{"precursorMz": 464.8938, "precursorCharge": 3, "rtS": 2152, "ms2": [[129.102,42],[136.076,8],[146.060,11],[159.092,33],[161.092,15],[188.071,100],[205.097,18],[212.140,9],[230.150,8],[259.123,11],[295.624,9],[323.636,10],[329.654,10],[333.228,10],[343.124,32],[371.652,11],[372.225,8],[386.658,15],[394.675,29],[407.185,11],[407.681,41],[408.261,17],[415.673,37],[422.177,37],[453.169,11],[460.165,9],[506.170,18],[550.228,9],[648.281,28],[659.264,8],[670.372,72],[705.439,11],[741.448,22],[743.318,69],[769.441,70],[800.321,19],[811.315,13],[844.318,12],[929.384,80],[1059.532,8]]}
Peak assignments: 205.097: y1 +W | 372.225: b4 | 1059.532: b10 | 159.092: immonium W
Sequences that fit:
  ATKAVTKDEDEW (prob. 90%)
Precursor error: +1.9 ppm; Backbone bonds with an ion: 3 of 11; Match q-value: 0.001; Neutral mass: 1391.660 Da; Order not shown by the fragments: A1-A4, V5-D10

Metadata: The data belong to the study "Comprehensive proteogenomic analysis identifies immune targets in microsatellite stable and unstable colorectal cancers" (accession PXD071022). The sample was prepared from Homo sapiens. Experimental condition: material: primary tumor tissue (colon); clinical group: colorectal adenocarcinoma; extract: HLA class I peptides (W6/32 immunoprecipitation). Undigested sample; no protease applied. Run on Orbitrap Ascend.